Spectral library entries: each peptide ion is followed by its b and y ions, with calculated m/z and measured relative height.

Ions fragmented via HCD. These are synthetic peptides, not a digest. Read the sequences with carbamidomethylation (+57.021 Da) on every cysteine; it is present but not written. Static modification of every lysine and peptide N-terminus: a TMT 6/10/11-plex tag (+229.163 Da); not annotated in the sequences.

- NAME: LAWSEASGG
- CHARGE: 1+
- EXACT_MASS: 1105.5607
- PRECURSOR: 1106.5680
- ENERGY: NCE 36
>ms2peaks
(291.130 2.00) y4
(343.254 79.98) b1
(414.291 100.00) b2
(600.371 32.01) b3
(687.403 25.00) b4
(816.445 30.00) b5
(887.482 16.00) b6
(974.514 5.00) b7
//

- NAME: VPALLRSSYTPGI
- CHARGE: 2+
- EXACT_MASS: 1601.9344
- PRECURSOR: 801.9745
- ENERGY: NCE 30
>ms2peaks
(286.176 20.00) y3
(329.239 71.00) b1
(387.224 2.00) y4
(440.303 2.00) b6 2+
(483.819 1.00) b7 2+
(497.328 1.00) b3
(608.866 2.00) b9 2+
(610.413 2.00) b4
(637.859 2.00) y12 2+
(659.390 14.00) b10 2+
(707.916 2.00) b11 2+
(736.427 5.00) b12 2+
(880.452 1.00) y8
(993.536 2.00) y9
(1106.620 1.00) y10
(1177.658 2.00) y11
(1216.725 2.00) b9
(1274.710 100.00) y12
(1317.773 9.00) b10
//

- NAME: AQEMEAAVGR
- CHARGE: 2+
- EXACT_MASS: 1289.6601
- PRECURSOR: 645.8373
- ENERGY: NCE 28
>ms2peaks
(175.119 49.00) y1
(232.140 17.00) y2
(301.207 72.02) b1
(331.209 8.00) y3
(402.246 8.00) y4
(429.266 28.00) b2
(473.283 100.00) y5
(558.308 50.00) b3
(602.326 16.00) y6
(689.349 13.00) b4
(733.366 58.98) y7
(818.392 85.99) b5
(862.409 18.01) y8
(889.429 37.99) b6
(960.466 70.02) b7
(990.467 43.99) y9
(1059.534 45.00) b8
(1116.556 39.99) b9
//

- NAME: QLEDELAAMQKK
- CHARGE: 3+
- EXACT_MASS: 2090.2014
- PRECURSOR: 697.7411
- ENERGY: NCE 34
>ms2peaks
(358.229 52.98) b1
(367.270 4.00) y2 2+
(376.276 58.01) y1
(431.300 14.00) y3 2+
(471.313 18.01) b2
(496.820 33.01) y4 2+
(532.339 25.00) y5 2+
(567.857 16.00) y6 2+
(600.355 33.01) b3
(624.399 29.00) y7 2+
(688.920 100.00) y8 2+
(715.382 79.00) b4
(733.534 13.00) y2
(746.434 22.00) y9 2+
(810.955 22.00) y10 2+
(844.425 40.99) b5
(858.474 22.00) b11 2+
(861.592 13.00) y3
(867.497 66.99) y11 2+
(957.509 14.00) b6
(992.633 11.00) y4
(1028.546 15.00) b7
(1063.670 8.00) y5
(1099.583 13.00) b8
(1134.707 10.00) y6
//

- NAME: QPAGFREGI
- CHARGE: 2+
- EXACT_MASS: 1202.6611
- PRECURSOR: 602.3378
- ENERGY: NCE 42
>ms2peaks
(132.102 9.00) y1
(189.123 10.00) y2
(358.229 100.00) b1
(423.727 1.00) y8 2+
(443.758 13.00) b6 2+
(455.282 5.00) b2
(474.267 5.00) y4
(508.280 3.00) b7 2+
(526.319 20.00) b3
(536.790 3.00) b8 2+
(583.340 33.01) b4
(621.336 3.00) y5
(678.357 8.00) y6
(730.409 11.00) b5
(749.394 9.00) y7
(846.447 89.01) y8
//

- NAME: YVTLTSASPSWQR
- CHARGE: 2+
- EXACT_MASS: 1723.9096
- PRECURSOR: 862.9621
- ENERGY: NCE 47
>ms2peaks
(175.119 50.98) y1
(303.178 9.00) y2
(393.234 100.00) b1
(489.257 6.00) y3
(492.302 48.00) b2
(593.350 46.00) b3
(673.342 12.00) y5
(706.434 16.00) b4
(760.374 4.00) y6
(807.481 9.00) b5
(831.411 5.00) y7
(894.513 5.00) b6
(918.443 4.00) y8
(965.551 3.00) b7
(1019.490 3.00) y9
//

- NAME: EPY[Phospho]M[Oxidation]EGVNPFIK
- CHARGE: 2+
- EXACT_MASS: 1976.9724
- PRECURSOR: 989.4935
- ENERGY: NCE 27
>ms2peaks
(359.213 100.00) b1
(376.276 37.99) y1
(489.360 8.00) y2
(636.428 1.00) y3
(699.295 1.00) b3
(733.481 25.00) y4
(810.391 18.01) y11 2+
(846.331 1.00) b4
(847.524 11.00) y5
(946.592 2.00) y6
(975.373 5.00) b5
(1003.614 7.00) y7
(1032.395 1.00) b6
(1131.463 6.00) b7
(1245.506 11.00) b8
(1279.692 1.00) y9
(1489.627 2.00) b10
(1522.721 1.00) y10
(1602.711 7.00) b11
(1619.774 18.01) y11
//

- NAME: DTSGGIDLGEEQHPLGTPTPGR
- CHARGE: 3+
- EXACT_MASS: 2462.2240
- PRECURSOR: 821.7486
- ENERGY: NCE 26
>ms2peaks
(527.294 16.66) y5
(784.873 83.35) b13 2+
(794.908 33.33) y15 2+
(875.431 33.33) b7
(895.500 100.00) y9
(1431.680 16.66) b12
//

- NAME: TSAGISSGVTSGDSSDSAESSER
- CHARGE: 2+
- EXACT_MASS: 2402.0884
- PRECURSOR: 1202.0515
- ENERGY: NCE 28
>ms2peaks
(175.119 20.00) y1
(331.218 21.00) b1
(418.250 16.00) b2
(478.226 37.01) y4
(489.287 21.00) b3
(546.308 12.00) b4
(659.393 32.01) b5
(678.305 8.00) y6
(746.425 18.01) b6
(765.337 100.00) y7
(833.457 18.01) b7
(890.478 9.00) b8
(989.547 31.01) b9
(1054.428 100.00) y10
(1090.594 26.00) b10
(1226.477 14.00) y12
(1313.509 13.00) y13
(1349.675 75.98) b13
(1414.556 24.00) y14
(1638.766 28.00) b16
//

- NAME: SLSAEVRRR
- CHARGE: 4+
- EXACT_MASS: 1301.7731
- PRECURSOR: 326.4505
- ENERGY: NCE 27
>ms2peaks
(175.119 18.01) y1
(196.135 14.00) y4 3+
(239.149 2.00) y5 3+
(262.828 9.00) y6 3+
(291.839 15.00) y7 3+
(293.698 16.00) y4 2+
(317.202 100.00) b1
(358.220 21.00) y5 2+
(393.738 60.01) y6 2+
(430.286 43.99) b2
(437.254 71.00) y7 2+
(493.796 1.00) y8 2+
(517.318 9.00) b3
(588.355 2.00) b4
(717.398 4.00) b5
//

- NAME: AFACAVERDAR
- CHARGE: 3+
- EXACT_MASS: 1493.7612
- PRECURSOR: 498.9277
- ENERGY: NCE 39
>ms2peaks
(175.119 34.01) y1
(246.156 100.00) y2
(259.146 5.00) y4 2+
(301.207 24.00) b1
(361.183 9.00) y3
(408.720 1.00) y7 2+
(448.276 39.99) b2
(488.735 1.00) y8 2+
(517.284 1.00) y4
(519.313 34.01) b3
(524.254 2.00) y9 2+
(567.800 4.00) b8 2+
(597.788 3.00) y10 2+
(625.313 10.00) b9 2+
(679.344 23.00) b4
(750.381 13.00) b5
(816.432 1.00) y7
(849.449 3.00) b6
(976.463 2.00) y8
(978.492 3.00) b7
(1047.500 1.00) y9
//

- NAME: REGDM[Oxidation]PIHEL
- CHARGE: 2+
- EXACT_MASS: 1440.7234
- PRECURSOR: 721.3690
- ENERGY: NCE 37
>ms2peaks
(132.102 2.00) y1
(261.145 3.00) y2
(386.271 10.00) b1
(398.203 79.98) y3
(417.702 14.00) b5 2+
(466.229 14.00) b6 2+
(511.287 3.00) y4
(515.314 3.00) b2
(522.771 28.00) b7 2+
(572.335 3.00) b3
(591.300 32.01) b8 2+
(608.340 10.00) y5
(655.822 18.01) b9 2+
(687.362 100.00) b4
(755.376 6.00) y6
(834.398 10.00) b5
(1044.535 12.00) b7
//

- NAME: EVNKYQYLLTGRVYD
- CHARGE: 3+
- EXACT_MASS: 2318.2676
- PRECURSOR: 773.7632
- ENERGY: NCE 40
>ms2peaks
(134.045 5.00) y1
(297.108 16.00) y2
(359.213 83.01) b1
(458.281 36.01) b2
(465.295 50.00) b4 2+
(546.826 35.01) b5 2+
(572.324 20.00) b3
(609.299 21.00) y5
(610.856 100.00) b6 2+
(692.387 95.02) b7 2+
(710.347 24.00) y6
(748.929 68.02) b8 2+
(805.471 21.00) b9 2+
(823.431 26.00) y7
(884.506 20.00) b11 2+
(936.515 37.99) y8
(981.038 21.00) y14 2+
(1099.578 25.00) y9
(1227.637 23.00) y10
(1390.700 23.00) y11
//

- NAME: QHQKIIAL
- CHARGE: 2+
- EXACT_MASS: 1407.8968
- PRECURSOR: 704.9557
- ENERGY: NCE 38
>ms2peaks
(203.139 1.00) y2
(358.229 36.01) b1
(490.806 77.98) b4 2+
(495.288 17.00) b2
(526.345 5.00) y7 2+
(547.348 100.00) b5 2+
(603.890 77.00) b6 2+
(623.346 15.00) b3
(639.408 33.01) b7 2+
(786.565 10.00) y5
(914.624 8.00) y6
(1051.682 14.00) y7
(1093.688 1.00) b5
//